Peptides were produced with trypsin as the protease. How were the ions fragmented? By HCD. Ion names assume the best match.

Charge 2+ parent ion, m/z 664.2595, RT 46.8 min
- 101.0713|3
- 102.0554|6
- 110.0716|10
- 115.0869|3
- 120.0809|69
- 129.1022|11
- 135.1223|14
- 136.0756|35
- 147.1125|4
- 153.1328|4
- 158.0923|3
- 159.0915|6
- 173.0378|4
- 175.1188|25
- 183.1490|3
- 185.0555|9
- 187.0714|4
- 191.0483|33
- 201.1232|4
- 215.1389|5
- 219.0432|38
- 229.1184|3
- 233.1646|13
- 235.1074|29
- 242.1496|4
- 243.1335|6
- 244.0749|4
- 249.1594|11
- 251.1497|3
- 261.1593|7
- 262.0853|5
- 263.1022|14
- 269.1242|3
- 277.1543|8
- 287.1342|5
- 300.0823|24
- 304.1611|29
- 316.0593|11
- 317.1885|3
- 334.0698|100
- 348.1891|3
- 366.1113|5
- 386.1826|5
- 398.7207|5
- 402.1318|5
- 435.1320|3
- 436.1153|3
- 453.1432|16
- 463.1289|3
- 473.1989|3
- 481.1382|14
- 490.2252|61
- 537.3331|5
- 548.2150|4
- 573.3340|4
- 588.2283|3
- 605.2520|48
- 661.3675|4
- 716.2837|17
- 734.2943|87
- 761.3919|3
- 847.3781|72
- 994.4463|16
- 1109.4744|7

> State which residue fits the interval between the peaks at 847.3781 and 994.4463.
That is a gap of 147.0682, so it matches phenylalanine (F) (residue mass 147.0684).

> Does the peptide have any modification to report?
Modifications to report: none.

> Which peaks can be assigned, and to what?
175.12 [y1] | 304.16 [y2] | 490.23 [y4] | 605.25 [y5] | 734.29 [y6] | 847.38 [y7] | 994.45 [y8] | 1109.47 [y9] | 219.04 [b2] | 334.07 [b3] | 481.14 [b4] | 158.09 [y1-NH3] | 287.13 [y2-NH3] | 473.20 [y4-NH3] | 588.23 [y5-NH3] | 716.28 [y6-H2O] | 316.06 [b3-H2O] | 463.13 [b4-H2O] | 191.05 [a2] | 453.14 [a4] | 187.07 [int(GE)] | 215.14 [int(LE-CO)] | 233.16 [int(FL-CO)] | 235.11 [int(DF-CO)] | 243.13 [int(LE)] | 261.16 [int(FL)] | 263.10 [int(DF)] | 366.11 [int(CDF)] | 102.06 [E immonium] | 120.08 [F immonium]

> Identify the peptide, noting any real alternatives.
DCDFLEDGEER, 99%

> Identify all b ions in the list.
b2, b3 and b4.